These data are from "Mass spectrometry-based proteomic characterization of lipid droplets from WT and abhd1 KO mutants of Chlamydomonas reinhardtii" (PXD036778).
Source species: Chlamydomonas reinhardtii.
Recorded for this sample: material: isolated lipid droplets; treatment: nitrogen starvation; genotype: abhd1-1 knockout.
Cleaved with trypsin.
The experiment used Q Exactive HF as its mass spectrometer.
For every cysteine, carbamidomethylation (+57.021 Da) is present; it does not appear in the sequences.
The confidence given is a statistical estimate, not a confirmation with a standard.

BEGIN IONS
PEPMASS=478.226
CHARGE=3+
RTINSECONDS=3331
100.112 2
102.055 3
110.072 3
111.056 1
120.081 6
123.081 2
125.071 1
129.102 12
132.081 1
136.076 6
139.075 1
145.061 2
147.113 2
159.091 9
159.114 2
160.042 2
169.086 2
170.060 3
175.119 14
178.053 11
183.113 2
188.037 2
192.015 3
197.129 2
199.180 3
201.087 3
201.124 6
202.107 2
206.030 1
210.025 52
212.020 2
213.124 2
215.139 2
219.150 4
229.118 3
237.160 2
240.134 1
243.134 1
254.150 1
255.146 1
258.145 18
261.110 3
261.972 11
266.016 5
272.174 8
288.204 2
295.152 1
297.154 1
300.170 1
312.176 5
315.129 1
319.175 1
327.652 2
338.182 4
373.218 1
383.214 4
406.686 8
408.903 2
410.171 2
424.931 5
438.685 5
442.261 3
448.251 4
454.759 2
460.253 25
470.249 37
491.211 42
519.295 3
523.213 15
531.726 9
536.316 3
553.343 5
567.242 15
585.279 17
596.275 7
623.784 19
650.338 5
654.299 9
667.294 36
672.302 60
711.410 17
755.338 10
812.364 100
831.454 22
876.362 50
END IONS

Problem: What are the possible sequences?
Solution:
#1 SGLLWGM(+15.99)SDSAHR, probability 0.99

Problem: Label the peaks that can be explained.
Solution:
ion	m/z
y8-CH4SO	812.364
y6	672.302
y8	876.362
y4	470.249
b3	258.145
y5	585.279
y9-NH3^2+	523.213
y1	175.119
y7-CH4SO	755.338
y9^2+	531.726
y6-H2O	654.299
immonium W	159.091
y8-CH4SO^2+	406.686
y2	312.176
y8^2+	438.685
y3	383.214
immonium H	110.072
y7^2+	410.171
y6-H2O^2+	327.652
b2	145.061
b3-H2O	240.134
y2-NH3	295.152

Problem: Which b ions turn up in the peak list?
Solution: b2 and b3.

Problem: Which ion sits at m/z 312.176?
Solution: You are looking at y2 at m/z 312.176, which corresponds to the last 2 residues (HR), charge 1+.